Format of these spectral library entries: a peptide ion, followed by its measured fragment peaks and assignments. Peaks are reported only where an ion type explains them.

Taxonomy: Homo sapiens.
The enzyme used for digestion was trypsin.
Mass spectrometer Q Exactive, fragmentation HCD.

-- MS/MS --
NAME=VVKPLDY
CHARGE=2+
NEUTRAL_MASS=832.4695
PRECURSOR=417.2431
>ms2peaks
136.076 | 57 = Imm-Y
171.149 | 100 = a2
182.081 | 44 = y1
199.144 | 16 = b2
297.108 | 14 = y2
326.171 | 36 = internal PLD
339.239 | 13 = internal KPL
454.267 | 22 = internal KPLD
507.245 | 56 = y4
617.330 | 14 = y5-H2O
618.319 | 5 = y5-NH3
635.340 | 54 = y5
652.403 | 4 = b6
734.408 | 15 = y6
ID confidence: 0.98

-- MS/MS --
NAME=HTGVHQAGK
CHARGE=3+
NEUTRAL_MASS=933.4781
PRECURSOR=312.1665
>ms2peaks
101.071 | 8 = Imm-Q
110.071 | 100 = Imm-H
129.066 | 2 = internal AG
129.102 | 23 = y1-H2O
130.086 | 12 = y1-NH3
147.113 | 10 = y1
159.076 | 2 = internal TG
186.122 | 3 = y2-H2O
187.108 | 2 = y2-NH3
204.134 | 11 = y2
239.114 | 8 = b2
257.126 | 1 = internal QAG
266.122 | 3 = internal HQ
266.634 | 2 = b5++
270.648 | 3 = y5++
275.173 | 5 = y3
278.124 | 2 = b3-H2O
296.134 | 4 = b3
321.658 | 2 = b6-H2O++
330.664 | 5 = b6++
367.209 | 6 = a4
377.194 | 4 = b4-H2O
385.219 | 4 = y4-H2O
386.205 | 7 = y4-NH3
394.696 | 1 = b8++
395.204 | 12 = b4
399.215 | 2 = y8++
403.231 | 3 = y4
504.268 | 2 = a5
514.253 | 2 = b5-H2O
532.263 | 5 = b5
540.288 | 3 = y5
ID confidence: 0.99

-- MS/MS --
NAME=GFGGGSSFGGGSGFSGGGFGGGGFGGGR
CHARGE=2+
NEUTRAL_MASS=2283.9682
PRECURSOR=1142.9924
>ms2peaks
120.081 | 69 = Imm-F
175.119 | 34 = y1
177.102 | 23 = a2
205.097 | 9 = b2
232.140 | 24 = y2
259.102 | 17 = internal GGGS
262.119 | 11 = b3
289.162 | 33 = y3
292.130 | 6 = internal SFG
319.138 | 8 = b4
346.183 | 73 = y4
445.184 | 30 = b6-H2O
463.194 | 10 = b6
493.252 | 19 = y5
532.215 | 32 = b7-H2O
550.278 | 8 = y6
607.294 | 21 = y7
664.311 | 34 = y8
679.290 | 8 = b8-H2O
721.339 | 91 = y9
736.300 | 11 = b9-H2O
868.395 | 26 = y10
925.429 | 35 = y11
982.453 | 37 = y12
1039.477 | 90 = y13
1126.506 | 83 = y14
1273.552 | 26 = y15
1330.595 | 47 = y16
1417.612 | 12 = y17
1474.628 | 28 = y18
1531.662 | 50 = y19
1588.685 | 100 = y20
1735.728 | 25 = b22
1736.730 | 32 = b22 isotope
ID confidence: 0.98

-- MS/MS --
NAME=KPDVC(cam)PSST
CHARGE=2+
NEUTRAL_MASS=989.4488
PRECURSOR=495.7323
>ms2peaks
102.055 | 28 = y1-H2O
120.066 | 100 = y1
133.043 | 20 = Imm-C(cam)
189.087 | 55 = y2-H2O
207.097 | 47 = y2
226.155 | 14 = b2
300.643 | 8 = b5++
312.156 | 18 = internal PDV
323.172 | 9 = b3-H2O
341.182 | 7 = b3
391.184 | 15 = y4
440.253 | 28 = b4
472.186 | 22 = internal PDVC(cam)
551.211 | 7 = y5
572.286 | 7 = a5
583.256 | 8 = b5-NH3
600.282 | 96 = b5
765.315 | 7 = y7
766.353 | 20 = b7-H2O
784.367 | 42 = b7
853.381 | 10 = b8-H2O
871.398 | 21 = b8
ID confidence: 0.99

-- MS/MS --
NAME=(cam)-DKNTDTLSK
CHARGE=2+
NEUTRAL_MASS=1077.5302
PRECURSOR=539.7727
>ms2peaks
101.108 | 3 = Imm-K
129.102 | 100 = y1-H2O
130.086 | 18 = y1-NH3
145.061 | 10 = a1
147.113 | 29 = y1
216.135 | 8 = y2-H2O
234.145 | 41 = y2
283.140 | 12 = b2-H2O
301.150 | 16 = b2
347.230 | 6 = y3
432.171 | 5 = internal NTDT
448.278 | 12 = y4
453.748 | 5 = y8++
531.262 | 5 = p-NH3++
563.302 | 6 = y5
631.269 | 3 = b5
664.351 | 14 = y6
714.302 | 3 = b6-H2O
760.380 | 2 = y7-H2O
761.362 | 6 = y7-NH3
778.395 | 49 = y7
ID confidence: 0.85